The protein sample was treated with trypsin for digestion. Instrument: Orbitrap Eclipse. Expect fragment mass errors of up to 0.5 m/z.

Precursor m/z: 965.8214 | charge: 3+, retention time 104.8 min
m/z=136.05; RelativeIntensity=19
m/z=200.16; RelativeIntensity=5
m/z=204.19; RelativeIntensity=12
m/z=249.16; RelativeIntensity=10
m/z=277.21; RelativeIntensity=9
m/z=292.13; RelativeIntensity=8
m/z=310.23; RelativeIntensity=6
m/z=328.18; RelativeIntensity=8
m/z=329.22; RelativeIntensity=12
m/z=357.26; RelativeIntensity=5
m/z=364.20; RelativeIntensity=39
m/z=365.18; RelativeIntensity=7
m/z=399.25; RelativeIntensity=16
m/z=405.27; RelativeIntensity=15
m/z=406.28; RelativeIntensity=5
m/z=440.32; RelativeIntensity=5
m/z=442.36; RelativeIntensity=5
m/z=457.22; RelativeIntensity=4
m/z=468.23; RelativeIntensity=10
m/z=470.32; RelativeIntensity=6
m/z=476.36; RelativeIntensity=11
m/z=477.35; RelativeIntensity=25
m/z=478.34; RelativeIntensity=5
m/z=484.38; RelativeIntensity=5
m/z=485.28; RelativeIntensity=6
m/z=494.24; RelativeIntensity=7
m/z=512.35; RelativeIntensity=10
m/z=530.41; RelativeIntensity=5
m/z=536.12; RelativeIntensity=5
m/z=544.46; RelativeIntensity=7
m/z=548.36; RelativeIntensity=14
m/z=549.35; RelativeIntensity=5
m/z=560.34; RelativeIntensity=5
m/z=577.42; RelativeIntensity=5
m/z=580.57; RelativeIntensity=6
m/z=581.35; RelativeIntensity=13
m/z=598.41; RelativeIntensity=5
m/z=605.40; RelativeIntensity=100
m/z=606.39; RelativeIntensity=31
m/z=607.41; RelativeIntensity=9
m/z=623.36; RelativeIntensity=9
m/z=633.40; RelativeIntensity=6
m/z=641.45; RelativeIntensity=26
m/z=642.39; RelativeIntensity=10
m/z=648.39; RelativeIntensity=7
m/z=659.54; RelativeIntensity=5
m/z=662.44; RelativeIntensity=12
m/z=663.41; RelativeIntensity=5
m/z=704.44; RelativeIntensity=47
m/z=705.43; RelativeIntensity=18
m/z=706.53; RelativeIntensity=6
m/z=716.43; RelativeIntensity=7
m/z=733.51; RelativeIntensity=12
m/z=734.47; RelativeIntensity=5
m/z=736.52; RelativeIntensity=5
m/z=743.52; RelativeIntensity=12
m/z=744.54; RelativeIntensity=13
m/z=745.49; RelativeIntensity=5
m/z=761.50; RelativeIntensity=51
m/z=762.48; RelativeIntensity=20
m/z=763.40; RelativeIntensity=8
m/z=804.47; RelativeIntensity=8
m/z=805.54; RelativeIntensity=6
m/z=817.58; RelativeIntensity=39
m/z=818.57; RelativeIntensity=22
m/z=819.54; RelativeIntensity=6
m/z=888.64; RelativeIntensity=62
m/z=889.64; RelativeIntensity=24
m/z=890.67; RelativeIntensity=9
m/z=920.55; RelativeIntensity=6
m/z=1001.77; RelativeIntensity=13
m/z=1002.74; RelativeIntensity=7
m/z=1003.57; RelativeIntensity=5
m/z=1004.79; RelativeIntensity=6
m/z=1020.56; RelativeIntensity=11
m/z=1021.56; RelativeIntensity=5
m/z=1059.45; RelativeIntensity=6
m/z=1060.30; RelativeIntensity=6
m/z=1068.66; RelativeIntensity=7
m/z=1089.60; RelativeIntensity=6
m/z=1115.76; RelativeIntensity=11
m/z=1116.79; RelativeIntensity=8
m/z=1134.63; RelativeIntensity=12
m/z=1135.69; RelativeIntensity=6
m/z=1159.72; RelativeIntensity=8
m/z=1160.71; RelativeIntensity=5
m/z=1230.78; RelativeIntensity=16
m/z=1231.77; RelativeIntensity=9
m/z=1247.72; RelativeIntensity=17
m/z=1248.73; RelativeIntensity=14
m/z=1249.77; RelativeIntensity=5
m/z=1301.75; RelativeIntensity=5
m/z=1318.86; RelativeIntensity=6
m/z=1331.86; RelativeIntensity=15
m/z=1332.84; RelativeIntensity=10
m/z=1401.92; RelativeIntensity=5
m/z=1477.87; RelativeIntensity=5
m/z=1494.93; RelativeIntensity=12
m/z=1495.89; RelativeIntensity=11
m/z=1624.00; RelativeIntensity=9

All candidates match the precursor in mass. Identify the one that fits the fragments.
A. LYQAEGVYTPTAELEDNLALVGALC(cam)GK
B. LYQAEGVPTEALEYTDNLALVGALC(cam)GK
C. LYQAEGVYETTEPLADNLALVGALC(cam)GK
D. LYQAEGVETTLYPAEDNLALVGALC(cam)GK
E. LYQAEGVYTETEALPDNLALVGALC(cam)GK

It's B: LYQAEGVPTEALEYTDNLALVGALC(cam)GK. b and y ions matched: 17 for A, 21 for B, 17 for C, 18 for D and 16 for E.

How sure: 99%
Marked peaks: {"y6 or b5": 605.40, "y9": 888.64, "b7": 761.50, "y7": 704.44, "y3": 364.20, "y8": 817.58, "y4": 477.35, "y9 isotope": 889.64, "y8 isotope": 818.57, "b7 isotope": 762.48, "imm Y": 136.05, "y7 isotope": 705.43, "y12": 1230.78, "y13": 1331.86, "b3": 405.27, "y5": 548.36, "y10": 1001.77, "b7-NH3": 744.54, "b7-H2O": 743.52, "y2": 204.19, "y14": 1494.93, "a7": 733.51, "b6": 662.44, "y14 isotope": 1495.89, "b4": 476.36, "y11": 1115.76, "y13 isotope": 1332.84, "a2": 249.16, "y15": 1624.00, "y12 isotope": 1231.77, "b2": 277.21, "y11 isotope": 1116.79, "b11": 1159.72, "y10 isotope": 1002.74, "y3 isotope": 365.18, "b18++": 1004.79, "b11 isotope": 1160.71, "y5 isotope": 549.35, "b13": 1401.92, "b3 isotope": 406.28, "y4 isotope": 478.34, "b7-NH3 isotope": 745.49, "y5-H2O": 530.41, "y14-NH3": 1477.87, "a5": 577.42, "b6 isotope": 663.41}